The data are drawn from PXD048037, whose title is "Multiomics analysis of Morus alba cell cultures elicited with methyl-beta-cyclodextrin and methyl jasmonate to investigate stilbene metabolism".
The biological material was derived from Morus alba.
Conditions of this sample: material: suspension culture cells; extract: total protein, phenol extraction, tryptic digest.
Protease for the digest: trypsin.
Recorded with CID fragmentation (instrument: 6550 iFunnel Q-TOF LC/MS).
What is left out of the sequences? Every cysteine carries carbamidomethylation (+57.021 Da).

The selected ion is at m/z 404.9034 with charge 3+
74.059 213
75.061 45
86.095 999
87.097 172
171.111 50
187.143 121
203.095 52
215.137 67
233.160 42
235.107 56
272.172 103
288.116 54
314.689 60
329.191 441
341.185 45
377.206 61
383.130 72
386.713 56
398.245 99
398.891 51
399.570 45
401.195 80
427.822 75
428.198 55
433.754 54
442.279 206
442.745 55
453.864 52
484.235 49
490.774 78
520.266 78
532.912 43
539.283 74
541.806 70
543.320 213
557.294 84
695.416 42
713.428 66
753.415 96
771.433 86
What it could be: {"LTDAVGLTLGPR": 0.99}
Modifications: none; Formula: C53H93N15O17; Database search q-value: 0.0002; Source protein: RuBisCO large subunit-binding protein subunit alpha (L484_007494, W9SAI5); Measured neutral mass: 1211.688 Da; Residues the ladder does not order: L1-T2, D3-A4, P11-R12
Matched peaks:
mz,ion
272.172,y2
329.191,y3
442.279,y4
543.320,y5
713.428,y7
215.137,b2
401.195,b4
557.294,b6
771.433,b8
695.416,y7-H2O
398.245,y8-NH3²⁺
433.754,y9-NH3²⁺
490.774,y10-H2O²⁺
541.806,y11-NH3²⁺
539.283,b6-H2O
753.415,b8-H2O
187.143,a2
171.111,int. AV
288.116,int. TDA
74.059,Imm-T
86.095,Imm-L/I
75.061,Imm-T iso1
87.097,Imm-L/I iso1